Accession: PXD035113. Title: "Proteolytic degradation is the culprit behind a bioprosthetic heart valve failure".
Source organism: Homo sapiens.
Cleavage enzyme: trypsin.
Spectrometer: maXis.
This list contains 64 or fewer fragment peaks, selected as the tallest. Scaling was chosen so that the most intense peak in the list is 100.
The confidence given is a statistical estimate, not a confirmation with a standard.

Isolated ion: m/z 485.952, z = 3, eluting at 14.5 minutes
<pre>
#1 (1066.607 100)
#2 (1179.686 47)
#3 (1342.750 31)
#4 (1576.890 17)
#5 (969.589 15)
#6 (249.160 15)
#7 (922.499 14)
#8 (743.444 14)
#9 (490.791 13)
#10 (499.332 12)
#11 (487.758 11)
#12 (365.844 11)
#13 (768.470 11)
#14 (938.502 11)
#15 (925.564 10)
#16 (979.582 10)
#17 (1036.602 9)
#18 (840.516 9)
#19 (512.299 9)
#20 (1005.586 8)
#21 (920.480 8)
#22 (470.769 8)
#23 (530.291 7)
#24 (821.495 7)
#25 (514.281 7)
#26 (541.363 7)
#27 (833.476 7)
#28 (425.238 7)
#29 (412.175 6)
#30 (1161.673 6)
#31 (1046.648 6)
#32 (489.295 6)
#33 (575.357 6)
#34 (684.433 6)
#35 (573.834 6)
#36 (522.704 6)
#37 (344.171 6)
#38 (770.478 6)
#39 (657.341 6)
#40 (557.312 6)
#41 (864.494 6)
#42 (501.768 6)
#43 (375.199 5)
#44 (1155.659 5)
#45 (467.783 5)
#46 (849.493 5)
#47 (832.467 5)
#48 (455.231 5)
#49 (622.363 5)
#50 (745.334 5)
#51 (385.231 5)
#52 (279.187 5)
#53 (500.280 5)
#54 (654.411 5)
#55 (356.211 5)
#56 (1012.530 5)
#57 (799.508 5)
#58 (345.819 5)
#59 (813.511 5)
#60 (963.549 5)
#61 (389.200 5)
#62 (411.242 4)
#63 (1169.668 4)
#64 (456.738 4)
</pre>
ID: not identified
Precursor neutral mass: 1454.834 Da